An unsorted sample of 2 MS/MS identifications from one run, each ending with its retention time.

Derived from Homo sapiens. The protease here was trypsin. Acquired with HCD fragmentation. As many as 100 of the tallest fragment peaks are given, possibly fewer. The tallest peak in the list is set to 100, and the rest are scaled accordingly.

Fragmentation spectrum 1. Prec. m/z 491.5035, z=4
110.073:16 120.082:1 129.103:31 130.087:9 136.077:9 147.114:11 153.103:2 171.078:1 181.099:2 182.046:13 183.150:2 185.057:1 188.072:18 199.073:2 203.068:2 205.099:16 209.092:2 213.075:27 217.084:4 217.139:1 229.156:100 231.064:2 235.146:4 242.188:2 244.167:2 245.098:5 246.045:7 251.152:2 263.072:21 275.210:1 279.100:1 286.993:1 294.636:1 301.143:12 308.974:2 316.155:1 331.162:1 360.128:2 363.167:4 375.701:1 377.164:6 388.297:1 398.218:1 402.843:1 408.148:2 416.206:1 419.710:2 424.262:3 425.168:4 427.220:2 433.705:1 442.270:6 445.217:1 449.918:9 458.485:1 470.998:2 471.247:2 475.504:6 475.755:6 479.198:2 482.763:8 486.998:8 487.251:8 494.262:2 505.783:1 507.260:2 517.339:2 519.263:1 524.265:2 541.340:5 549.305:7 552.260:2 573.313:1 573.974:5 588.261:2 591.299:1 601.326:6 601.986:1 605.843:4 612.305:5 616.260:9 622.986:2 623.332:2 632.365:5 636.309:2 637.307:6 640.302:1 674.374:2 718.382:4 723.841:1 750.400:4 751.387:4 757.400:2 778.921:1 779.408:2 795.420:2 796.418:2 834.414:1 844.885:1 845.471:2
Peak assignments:
  147.114 y1
  275.210 y2
  388.297 y3
  517.339 y4
  632.365 y5
  398.218 y6 2+
  505.783 y8 2+
  549.305 y9 2+
  605.843 y10 2+
  674.374 y11 2+
  449.918 y11 3+
  245.098 b2
  479.198 b4
  616.260 b5
  377.164 b6 2+
  433.705 b7 2+
  723.841 b12 2+
  129.103 y1-H2O
  130.087 y1-NH3
  181.099 b2-CH4SO
  552.260 b5-CH4SO
  588.261 a5
  475.504 p-CH4SO 4+
  486.998 p-H2O 4+
  487.251 p-NH3 4+
  110.073 imm. H
  136.077 imm. Y
  475.755 p-CH4SO 4+ isotope
Putative IDs: {"PM[+15.9949]YAHHISSKYDELKK": "99%"}
RT: 25.1 min

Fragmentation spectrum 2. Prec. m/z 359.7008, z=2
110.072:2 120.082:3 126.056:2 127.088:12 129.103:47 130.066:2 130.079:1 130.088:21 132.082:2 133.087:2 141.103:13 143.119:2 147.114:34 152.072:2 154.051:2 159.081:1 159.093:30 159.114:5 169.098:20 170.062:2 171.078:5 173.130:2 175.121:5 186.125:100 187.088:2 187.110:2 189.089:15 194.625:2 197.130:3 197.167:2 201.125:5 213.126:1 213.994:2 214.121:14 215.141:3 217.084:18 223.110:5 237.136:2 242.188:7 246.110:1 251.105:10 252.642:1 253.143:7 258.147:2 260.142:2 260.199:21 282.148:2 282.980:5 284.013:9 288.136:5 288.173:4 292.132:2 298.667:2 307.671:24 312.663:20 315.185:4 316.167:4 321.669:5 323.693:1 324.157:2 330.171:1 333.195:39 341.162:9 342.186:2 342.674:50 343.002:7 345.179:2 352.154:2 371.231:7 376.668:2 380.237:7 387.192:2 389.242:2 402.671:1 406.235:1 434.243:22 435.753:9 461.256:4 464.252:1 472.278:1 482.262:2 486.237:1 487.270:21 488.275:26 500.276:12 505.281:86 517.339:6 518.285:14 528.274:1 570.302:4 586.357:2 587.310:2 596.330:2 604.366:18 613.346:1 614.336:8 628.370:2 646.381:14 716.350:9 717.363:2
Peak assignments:
  147.114 y1
  333.195 y2
  434.243 y3
  505.281 y4
  253.143 y4 2+
  214.121 b2
  129.103 y1-H2O
  130.088 y1-NH3
  315.185 y2-H2O
  316.167 y2-NH3
  487.270 y4-H2O
  186.125 a2
  260.142 int(TW-CO)
  288.136 int(TW)
  159.093 imm. W
Putative IDs: {"NVATWK": "85%"}
RT: 27.6 min